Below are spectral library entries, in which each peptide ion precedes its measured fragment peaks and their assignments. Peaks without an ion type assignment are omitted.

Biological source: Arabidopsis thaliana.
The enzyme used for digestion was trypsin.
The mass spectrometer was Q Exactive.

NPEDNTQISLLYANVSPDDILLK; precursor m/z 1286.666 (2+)
456.1670=113 = b4;
486.3689=98 = y4;
570.2169=77 = b5;
654.2373=78 = b6-NH3;
671.2664=123 = b6;
782.3093=167 = b7-NH3;
813.4759=403 = y7;
895.3909=167 = b8-NH3;
900.5000=633 = y8;
1113.6012=334 = y10;
1184.6490=626 = y11;
1347.7123=968 = y12;
1460.7905=938 = y13;
1660.9164=999 = y15
ID confidence: 99%

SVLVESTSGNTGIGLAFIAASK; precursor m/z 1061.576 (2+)
376.2186=288 = y4;
399.2662=146 = b4;
429.2359=54 = int. LVES;
489.3053=102 = y5;
510.2951=56 = b5-H2O;
528.3030=117 = b5;
615.3339=53 = b6;
618.3666=38 = y6-H2O;
636.3733=242 = y6;
707.4148=224 = y7;
877.5175=505 = y9;
1047.6285=360 = y11;
1148.6691=226 = y12;
1262.7153=192 = y13;
1319.7324=644 = y14;
1406.7688=762 = y15;
1507.8096=406 = y16;
1594.8478=933 = y17;
1723.8851=999 = y18
ID confidence: 99%